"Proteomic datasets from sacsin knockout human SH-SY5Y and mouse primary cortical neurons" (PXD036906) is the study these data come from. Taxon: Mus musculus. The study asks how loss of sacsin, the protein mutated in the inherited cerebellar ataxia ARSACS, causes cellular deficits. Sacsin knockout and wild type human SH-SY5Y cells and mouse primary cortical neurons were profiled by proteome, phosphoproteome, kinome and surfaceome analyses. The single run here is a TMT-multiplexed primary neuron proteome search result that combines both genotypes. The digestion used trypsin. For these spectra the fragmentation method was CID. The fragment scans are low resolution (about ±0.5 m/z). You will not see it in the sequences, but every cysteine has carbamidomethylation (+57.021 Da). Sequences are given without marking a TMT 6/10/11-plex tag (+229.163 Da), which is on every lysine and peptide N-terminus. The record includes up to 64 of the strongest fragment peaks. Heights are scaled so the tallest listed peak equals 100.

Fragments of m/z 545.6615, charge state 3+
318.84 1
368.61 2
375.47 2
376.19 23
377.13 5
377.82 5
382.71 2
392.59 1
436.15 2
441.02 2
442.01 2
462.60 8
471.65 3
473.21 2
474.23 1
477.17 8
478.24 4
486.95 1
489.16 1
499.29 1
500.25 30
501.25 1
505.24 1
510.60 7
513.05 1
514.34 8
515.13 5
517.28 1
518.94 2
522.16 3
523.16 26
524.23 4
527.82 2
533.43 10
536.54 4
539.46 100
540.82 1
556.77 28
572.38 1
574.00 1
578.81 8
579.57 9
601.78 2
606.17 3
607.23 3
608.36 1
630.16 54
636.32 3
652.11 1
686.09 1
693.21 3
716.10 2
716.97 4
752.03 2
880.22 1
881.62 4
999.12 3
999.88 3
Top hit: NVMPLSAGLFK (99%)
Elemental formula: C70[13C]8H129N15[15N]2O18S
Intensity explained: 67%
Protein: Ryanodine receptor 2 (Ryr2, E9Q401)
Residues: 1563-1573
Taxon: Mus musculus
Residues whose order the peaks leave open: N1-A7
Annotated peaks: 539.46 [precursor-H2O+++]; 630.16 [b10++]; 500.25 [b8++]; 556.77 [b9++]; 523.16 [y2]; 376.19 [y1]; 377.13 [y1 iso1]; 524.23 [y2 iso1]; 636.32 [y3]; 693.21 [y4]; 471.65 [b7++]